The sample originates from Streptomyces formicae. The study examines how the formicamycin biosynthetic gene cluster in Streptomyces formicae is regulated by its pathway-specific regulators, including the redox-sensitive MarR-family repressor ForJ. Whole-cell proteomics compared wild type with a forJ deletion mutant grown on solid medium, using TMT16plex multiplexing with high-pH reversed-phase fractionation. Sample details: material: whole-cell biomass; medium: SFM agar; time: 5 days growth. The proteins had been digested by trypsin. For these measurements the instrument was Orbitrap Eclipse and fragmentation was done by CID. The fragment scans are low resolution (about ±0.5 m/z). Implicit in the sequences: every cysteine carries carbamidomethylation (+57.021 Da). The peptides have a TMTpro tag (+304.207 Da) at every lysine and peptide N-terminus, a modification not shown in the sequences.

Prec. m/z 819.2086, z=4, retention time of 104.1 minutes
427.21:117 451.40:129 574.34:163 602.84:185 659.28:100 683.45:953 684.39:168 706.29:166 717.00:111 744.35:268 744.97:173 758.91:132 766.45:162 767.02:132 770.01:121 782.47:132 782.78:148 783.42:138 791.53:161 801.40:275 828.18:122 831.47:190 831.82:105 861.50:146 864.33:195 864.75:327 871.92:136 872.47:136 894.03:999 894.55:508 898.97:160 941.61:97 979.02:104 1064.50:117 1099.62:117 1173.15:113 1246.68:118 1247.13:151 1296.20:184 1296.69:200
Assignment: VELTLTDAGLDVVRPGAADFFVPVAQLR
Confidence: fairly high
Modifications: only the fixed ones
Chemical formula: C143[13C]7H242N36[15N]2O43
Calculated mass: 3272.8094 Da
Precursor mass error: -1.2 ppm
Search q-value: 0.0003
Species: Streptomyces formicae
Measured neutral mass: 3272.805 Da
Peak annotations: y6 683.45 | y7 782.47 | y14++ 744.35 | y16++ 872.47 | y18++ 979.02 | y20++ 1064.50 | b14++ 894.03 | b20++ 1173.15 | b21++ 1247.13 | b22++ 1296.69 | y21++ or b19++ 1099.62 | y6 13C 684.39